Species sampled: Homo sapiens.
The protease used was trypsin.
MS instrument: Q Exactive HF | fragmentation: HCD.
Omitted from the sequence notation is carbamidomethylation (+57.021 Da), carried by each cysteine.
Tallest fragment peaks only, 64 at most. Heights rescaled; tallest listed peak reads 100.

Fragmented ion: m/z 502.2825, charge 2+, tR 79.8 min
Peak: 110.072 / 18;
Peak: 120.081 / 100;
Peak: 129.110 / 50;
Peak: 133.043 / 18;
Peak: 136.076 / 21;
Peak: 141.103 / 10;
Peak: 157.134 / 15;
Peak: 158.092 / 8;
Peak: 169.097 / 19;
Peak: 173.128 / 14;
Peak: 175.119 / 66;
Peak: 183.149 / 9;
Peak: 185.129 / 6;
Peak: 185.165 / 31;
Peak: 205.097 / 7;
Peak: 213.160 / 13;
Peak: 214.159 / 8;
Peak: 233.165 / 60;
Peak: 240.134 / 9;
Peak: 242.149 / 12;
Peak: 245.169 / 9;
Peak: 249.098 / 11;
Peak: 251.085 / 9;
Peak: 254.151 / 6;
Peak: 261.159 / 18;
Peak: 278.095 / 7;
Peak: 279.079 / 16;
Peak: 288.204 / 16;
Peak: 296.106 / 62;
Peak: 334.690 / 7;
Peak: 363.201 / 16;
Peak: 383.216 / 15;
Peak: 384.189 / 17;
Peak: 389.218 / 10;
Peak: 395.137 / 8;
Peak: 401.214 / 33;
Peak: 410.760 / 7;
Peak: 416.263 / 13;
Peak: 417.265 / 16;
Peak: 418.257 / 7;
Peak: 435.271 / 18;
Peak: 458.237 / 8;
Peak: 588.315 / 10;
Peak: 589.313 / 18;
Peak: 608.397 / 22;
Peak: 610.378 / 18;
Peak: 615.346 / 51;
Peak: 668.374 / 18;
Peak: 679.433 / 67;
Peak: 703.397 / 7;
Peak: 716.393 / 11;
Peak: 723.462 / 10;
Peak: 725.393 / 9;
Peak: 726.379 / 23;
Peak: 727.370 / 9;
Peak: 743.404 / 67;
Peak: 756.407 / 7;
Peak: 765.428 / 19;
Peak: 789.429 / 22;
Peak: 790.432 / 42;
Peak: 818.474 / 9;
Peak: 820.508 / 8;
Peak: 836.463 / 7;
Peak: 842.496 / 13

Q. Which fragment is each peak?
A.
  175.119 y1 +R
  401.214 y3 +PE
  615.346 y5 +LT
  743.404 y6 +Q
  261.159 b2 +FL
  389.218 b3 +Q
  158.092 y1-NH3
  384.189 y3-NH3
  725.393 y6-H2O
  726.379 y6-NH3
  363.201 y6-H2O 2+
  233.165 a2
  120.081 immonium F

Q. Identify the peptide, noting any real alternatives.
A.
* FLQLTPER	probable, 95%